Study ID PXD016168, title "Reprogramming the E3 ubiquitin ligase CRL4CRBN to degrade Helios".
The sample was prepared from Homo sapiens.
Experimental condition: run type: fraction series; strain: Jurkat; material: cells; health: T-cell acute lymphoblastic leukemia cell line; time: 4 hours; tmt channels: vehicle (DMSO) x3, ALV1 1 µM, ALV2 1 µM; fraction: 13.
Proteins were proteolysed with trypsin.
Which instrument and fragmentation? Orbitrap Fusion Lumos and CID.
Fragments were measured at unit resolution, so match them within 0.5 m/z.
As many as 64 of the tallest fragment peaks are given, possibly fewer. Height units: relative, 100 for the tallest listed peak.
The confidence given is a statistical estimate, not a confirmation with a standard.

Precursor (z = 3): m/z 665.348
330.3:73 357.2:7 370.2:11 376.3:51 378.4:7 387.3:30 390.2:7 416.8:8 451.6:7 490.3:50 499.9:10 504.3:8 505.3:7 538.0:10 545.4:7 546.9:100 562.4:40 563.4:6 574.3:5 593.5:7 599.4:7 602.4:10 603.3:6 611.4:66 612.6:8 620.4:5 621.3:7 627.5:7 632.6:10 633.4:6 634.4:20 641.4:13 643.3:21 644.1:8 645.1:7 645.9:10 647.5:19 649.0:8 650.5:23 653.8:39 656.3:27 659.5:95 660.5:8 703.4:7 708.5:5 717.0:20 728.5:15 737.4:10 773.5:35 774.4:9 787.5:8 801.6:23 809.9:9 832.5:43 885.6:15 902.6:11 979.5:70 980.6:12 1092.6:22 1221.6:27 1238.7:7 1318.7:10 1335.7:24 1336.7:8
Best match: (tmt)-ESQEEFLENPWK(tmt)
Est. probability: 0.99
Mods: a TMT 6/10/11-plex tag on the N-terminus and a TMT 6/10/11-plex tag on K12; Chemical formula: C85[13C]8H138N18[15N]2O28; Monoisotopic mass: 1993.0199 Da; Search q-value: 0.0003; Protein match: NF-kappa-B-activating protein (NKAP, Q8N5F7); Residues: 268-279; Species: Homo sapiens; Measured neutral mass: 1993.022 Da; Stretches of unproven order: E1-Q3
Peak annotations:
y3 2+ 330.3
y1 376.3
y4 2+ 387.3
b5 2+ 416.8
b6 2+ 490.3
b7-H2O 2+ 538.0
y2-NH3 545.4
b7 2+ 546.9
y2 562.4
y2 isotope 563.4
b3 574.3
b8-H2O 2+ 602.4
b8 2+ 611.4
y3-H2O 641.4
y3 659.5
y3 isotope 660.5
b4 703.4
b10 2+ 717.0
y4 773.5
y4 isotope 774.4
b5 832.5
y5-NH3 885.6
y5 902.6
b6 979.5
b6 isotope 980.6
b7 1092.6
b8 1221.6
b9-NH3 1318.7
b9 1335.7
b9 isotope 1336.7